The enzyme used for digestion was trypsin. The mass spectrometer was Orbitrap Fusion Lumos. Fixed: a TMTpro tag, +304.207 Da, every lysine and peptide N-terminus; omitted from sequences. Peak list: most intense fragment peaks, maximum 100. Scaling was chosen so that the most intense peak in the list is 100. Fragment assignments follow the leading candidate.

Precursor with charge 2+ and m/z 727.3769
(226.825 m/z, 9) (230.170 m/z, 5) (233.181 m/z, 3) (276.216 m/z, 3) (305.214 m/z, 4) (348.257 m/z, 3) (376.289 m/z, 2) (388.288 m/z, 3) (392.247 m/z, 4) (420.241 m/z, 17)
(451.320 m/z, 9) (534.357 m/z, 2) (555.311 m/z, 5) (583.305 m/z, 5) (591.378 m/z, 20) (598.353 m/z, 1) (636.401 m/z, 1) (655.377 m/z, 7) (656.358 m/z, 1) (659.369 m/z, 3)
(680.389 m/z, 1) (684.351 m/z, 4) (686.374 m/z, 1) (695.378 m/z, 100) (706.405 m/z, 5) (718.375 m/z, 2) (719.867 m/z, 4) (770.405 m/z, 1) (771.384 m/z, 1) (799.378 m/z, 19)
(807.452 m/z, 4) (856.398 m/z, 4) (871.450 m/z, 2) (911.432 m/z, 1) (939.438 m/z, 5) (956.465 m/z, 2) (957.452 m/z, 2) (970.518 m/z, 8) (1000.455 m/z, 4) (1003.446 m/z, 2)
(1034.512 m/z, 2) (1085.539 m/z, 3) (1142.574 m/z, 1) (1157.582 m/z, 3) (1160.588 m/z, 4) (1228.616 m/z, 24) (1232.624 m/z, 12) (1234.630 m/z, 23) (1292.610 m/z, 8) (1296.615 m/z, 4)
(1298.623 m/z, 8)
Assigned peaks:
| m/z | ion |
|---|---|
| 305.21 | intact tag |
| 392.25 | a1+ |
| 420.24 | b1+ |
| 451.32 | y1+ |
| 534.36 | y2-CH4SO+ |
| 555.31 | a2+ |
| 583.31 | b2+ |
| 591.38 | y3-CH4SO+ |
| 598.35 | y2+ |
| 655.38 | y3+ |
| 656.36 | a3+ |
| 684.35 | b3+ |
| 695.38 | precursor-CH4SO++ |
| 706.41 | y4-CH4SO+ |
| 718.38 | precursor-H2O++ |
| 770.41 | y4+ |
| 771.38 | a4+ |
| 799.38 | b4+ |
| 807.45 | y5-CH4SO+ |
| 856.40 | b5+ |
| 871.45 | y5+ |
| 939.44 | b6-CH4SO+ |
| 970.52 | y6-CH4SO+ |
| 1034.51 | y6+ |
Assignment: DYTDGM(+15.99)K (confidence 99%)
Molecular formula: C50[13C]14H102N10[15N]4O21S
Precursor error: -1.6 ppm
Neutral mass: 1452.739 Da
Stretches of unproven order: none